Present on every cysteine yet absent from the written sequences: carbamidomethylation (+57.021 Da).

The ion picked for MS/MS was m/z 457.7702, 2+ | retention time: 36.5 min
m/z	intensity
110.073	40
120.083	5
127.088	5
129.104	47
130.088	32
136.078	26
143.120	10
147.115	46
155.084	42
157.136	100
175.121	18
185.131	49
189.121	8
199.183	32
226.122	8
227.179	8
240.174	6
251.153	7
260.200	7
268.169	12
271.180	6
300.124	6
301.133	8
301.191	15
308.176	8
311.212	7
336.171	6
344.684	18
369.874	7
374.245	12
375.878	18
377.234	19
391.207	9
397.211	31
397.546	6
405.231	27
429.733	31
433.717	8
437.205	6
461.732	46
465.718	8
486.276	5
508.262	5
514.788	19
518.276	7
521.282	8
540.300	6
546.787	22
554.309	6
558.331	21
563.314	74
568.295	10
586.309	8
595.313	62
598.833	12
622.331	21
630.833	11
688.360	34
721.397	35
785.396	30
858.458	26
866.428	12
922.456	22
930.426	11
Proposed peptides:
#1 IIPSDIEK, probability 0.70
#2 another sequence or form, probability 0.30
Ion assignments:
- y1, 147.115
- y6, 688.360
- y6^2+, 344.684
- b2, 227.179
- y1-NH3, 130.088
- y6-NH3^2+, 336.171
- a2, 199.183

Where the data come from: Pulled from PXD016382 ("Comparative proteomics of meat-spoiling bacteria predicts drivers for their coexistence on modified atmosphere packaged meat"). Enzyme used for proteolysis: trypsin. Which instrument and fragmentation? Q Exactive HF-X and HCD.